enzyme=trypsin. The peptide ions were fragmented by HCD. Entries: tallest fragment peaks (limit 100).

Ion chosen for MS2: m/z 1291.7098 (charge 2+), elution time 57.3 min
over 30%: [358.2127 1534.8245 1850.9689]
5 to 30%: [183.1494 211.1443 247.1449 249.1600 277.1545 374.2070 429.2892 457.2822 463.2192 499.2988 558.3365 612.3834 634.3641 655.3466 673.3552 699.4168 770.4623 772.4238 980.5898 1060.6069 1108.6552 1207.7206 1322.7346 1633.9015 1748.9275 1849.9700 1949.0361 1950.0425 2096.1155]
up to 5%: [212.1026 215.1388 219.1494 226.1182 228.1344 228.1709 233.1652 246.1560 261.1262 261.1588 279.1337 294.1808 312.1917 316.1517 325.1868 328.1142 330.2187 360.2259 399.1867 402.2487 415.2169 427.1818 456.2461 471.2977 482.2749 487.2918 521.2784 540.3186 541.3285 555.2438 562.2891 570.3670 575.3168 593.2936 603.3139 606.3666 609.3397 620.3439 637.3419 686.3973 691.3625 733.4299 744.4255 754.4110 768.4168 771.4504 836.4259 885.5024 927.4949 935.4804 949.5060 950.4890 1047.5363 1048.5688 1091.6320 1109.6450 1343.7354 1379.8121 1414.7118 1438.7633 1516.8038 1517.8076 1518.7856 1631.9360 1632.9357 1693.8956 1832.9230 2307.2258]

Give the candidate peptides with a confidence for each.
IYPIFVTDVPDDVQPIASLPGVAR, probability 0.90

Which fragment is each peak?
246.1560 → y2
402.2487 → y4
499.2988 → y5
612.3834 → y6
699.4168 → y7
770.4623 → y8
980.5898 → y10
1108.6552 → y11
1207.7206 → y12
1322.7346 → y13
1534.8245 → y15
1633.9015 → y16
1748.9275 → y17
1849.9700 → y18
1949.0361 → y19
2096.1155 → y20
277.1545 → b2
374.2070 → b3
487.2918 → b4
634.3641 → b5
733.4299 → b6
949.5060 → b8
1048.5688 → b9
482.2749 → y5-NH3
1091.6320 → y11-NH3
1516.8038 → y15-H2O
1517.8076 → y15-NH3
1832.9230 → y18-NH3
249.1600 → a2
606.3666 → a5
183.1494 → internal-PI-CO
211.1443 → internal-PI
219.1494 → internal-FV-CO
226.1182 → internal-QP
228.1344 → internal-VQ
233.1652 → internal-IF-CO
247.1449 → internal-FV
261.1262 → internal-YP
261.1588 → internal-IF
316.1517 → internal-VTD
325.1868 → internal-VQP
328.1142 → internal-PDD
358.2127 → internal-PIF
360.2259 → internal-IFV
415.2169 → internal-VTDV
427.1818 → internal-DVPD
457.2822 → internal-PIFV
463.2192 → internal-FVTD
521.2784 → internal-YPIF
555.2438 → internal-PDDVQ
673.3552 → internal-PIFVTD
1850.9689 → y18 isotope
1950.0425 → y19 isotope